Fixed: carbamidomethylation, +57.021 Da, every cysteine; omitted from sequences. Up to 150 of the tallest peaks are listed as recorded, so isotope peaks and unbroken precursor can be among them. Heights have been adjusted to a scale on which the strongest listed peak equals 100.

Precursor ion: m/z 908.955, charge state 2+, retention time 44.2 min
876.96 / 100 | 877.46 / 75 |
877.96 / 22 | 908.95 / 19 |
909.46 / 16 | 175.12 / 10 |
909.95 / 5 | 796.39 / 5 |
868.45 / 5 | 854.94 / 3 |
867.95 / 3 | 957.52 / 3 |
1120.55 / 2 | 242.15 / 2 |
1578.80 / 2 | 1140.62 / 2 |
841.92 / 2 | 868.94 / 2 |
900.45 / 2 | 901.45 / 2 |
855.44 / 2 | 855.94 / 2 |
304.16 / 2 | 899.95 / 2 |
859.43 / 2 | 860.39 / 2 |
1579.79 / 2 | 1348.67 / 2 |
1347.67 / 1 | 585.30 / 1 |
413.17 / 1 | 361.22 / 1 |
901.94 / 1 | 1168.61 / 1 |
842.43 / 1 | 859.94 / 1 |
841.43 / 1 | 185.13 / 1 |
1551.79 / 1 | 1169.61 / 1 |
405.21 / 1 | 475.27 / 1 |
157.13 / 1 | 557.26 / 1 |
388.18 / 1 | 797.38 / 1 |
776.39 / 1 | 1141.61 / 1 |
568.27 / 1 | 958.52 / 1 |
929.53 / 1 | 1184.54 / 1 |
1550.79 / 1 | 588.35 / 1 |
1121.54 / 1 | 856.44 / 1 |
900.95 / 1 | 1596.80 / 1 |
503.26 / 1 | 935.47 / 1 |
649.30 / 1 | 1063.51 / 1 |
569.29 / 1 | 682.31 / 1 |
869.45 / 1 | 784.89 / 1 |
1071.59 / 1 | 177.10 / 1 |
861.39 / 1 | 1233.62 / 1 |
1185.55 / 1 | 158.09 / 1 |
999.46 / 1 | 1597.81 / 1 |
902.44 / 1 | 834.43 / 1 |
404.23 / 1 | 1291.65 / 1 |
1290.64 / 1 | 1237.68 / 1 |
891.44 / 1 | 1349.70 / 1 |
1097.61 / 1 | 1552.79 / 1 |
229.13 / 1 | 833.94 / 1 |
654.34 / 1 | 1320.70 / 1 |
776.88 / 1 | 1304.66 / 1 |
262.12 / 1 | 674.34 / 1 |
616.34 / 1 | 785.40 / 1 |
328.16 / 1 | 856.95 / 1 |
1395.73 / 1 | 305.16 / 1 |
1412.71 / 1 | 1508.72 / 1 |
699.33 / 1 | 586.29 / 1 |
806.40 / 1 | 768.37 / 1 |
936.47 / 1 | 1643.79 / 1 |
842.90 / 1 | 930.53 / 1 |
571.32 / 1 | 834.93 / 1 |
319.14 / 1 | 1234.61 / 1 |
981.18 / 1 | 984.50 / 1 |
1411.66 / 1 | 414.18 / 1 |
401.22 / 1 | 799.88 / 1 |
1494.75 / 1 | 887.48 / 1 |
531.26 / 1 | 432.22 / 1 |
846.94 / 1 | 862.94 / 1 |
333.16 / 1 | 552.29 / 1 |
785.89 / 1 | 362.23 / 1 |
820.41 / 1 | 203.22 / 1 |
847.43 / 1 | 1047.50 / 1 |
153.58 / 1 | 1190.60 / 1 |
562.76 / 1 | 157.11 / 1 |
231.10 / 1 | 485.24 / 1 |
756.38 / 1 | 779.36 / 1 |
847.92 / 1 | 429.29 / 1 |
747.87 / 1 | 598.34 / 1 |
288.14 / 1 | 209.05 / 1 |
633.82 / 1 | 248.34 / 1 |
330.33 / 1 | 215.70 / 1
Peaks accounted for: 175.12 is y_1+ +R | 304.16 is y_2+ +E | 405.21 is y_3+ +T | 649.30 is y_5+ +PM[Oxidation] | 860.39 is y_7+ +PN | 185.13 is b_2+ +LA | 242.15 is b_3+ +G | 503.26 is b_6+ +FGG | 616.34 is b_7+ +L | 957.52 is b_10+ +GQR | 1168.61 is b_12+ +PN | 1412.71 is b_14+ +PM[Oxidation] | 157.11 is y_1-H2O+ | 158.09 is y_1-NH3+ | 388.18 is y_3-NH3+ | 796.39 is y_7-CH4SO+ | 999.46 is y_8-NH3+ | 1184.54 is y_10-NH3+ | 1411.66 is y_13-NH3+ | 485.24 is b_6-H2O+ | 598.34 is b_7-H2O+ | 1578.80 is b_16-CH4SO+ | 157.13 is a_2+ | 475.27 is a_6+ | 588.35 is a_7+ | 929.53 is a_10+ | 1140.62 is a_12+ | 876.96 is precursor-CH4SO++ | 899.95 is precursor-H2O++ | 908.95 is precursor++ | 305.16 is y_2+ isotope | 797.38 is y_7-CH4SO+ isotope | 861.39 is y_7+ isotope | 877.46 is precursor-CH4SO++ isotope | 877.96 is precursor-CH4SO++ 2nd isotope | 900.45 is precursor-H2O++ isotope | 900.95 is precursor-H2O++ 2nd isotope | 909.46 is precursor++ isotope | 909.95 is precursor++ 2nd isotope | 930.53 is a_10+ isotope | 958.52 is b_10+ isotope | 1169.61 is b_12+ isotope | 1185.55 is y_10-NH3+ isotope | 1579.79 is b_16-CH4SO+ isotope
Proposed sequence: LAGFGGLGQRPNPM[Oxidation]TER (confidence 90%)
Formula: C77H125N25O24S; Protein match: Uncharacterized protein (NITMOv2_1768, A0A0K2GB67); Position in protein: 160-176; Taxon: Nitrospira moscoviensis; Measured neutral mass: 1815.895 Da

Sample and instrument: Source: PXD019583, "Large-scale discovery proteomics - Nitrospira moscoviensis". organism=Nitrospira moscoviensis. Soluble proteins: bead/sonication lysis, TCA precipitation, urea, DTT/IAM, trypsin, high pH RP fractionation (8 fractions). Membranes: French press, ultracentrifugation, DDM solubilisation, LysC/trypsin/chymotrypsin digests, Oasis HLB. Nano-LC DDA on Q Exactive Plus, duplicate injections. Proteins were proteolysed with trypsin.